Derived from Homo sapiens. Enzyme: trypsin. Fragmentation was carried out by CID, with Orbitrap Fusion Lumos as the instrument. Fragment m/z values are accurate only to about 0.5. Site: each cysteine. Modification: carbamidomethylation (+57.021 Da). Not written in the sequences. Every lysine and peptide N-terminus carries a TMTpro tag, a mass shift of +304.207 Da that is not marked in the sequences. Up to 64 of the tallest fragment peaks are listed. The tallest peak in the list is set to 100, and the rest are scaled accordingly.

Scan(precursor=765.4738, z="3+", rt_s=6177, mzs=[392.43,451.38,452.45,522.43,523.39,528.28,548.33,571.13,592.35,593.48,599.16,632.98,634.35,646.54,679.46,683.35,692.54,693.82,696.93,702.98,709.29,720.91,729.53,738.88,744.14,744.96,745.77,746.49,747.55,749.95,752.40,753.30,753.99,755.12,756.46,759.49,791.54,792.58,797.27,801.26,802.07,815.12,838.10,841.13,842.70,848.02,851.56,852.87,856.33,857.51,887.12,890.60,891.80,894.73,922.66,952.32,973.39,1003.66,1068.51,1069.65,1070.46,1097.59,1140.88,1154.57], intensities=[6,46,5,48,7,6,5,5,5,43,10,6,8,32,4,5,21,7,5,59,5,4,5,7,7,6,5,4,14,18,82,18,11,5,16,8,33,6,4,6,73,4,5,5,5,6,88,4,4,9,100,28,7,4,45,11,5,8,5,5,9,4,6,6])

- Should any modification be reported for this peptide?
  The answer is no.

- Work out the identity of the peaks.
  392.43 → b(1)
451.38 → y(1)
452.45 → y(1) M+1
522.43 → y(2)
523.39 → y(2) M+1
593.48 → y(3)
646.54 → b(10)++
692.54 → y(4)
702.98 → b(11)++
752.40 → b(12)++
756.46 → y(12)++ or a(5)
791.54 → y(5)
792.58 → y(5) M+1
802.07 → b(13)++
851.56 → b(14)++
857.51 → a(6)
887.12 → b(15)++
890.60 → y(6)
922.66 → b(16)++
952.32 → y(16)++
1003.66 → y(7)
1140.88 → y(8)

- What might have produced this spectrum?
    SPPTPTGLVHLVVVAAK (prob. 0.99)

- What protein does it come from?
  Uncharacterized protein KIAA2013 (KIAA2013, Q8IYS2), residues 251 to 267.

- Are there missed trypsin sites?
  The peptide contains none.

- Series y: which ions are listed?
  y1, y2, y3, y4, y5, y6, y7, y8 and y16.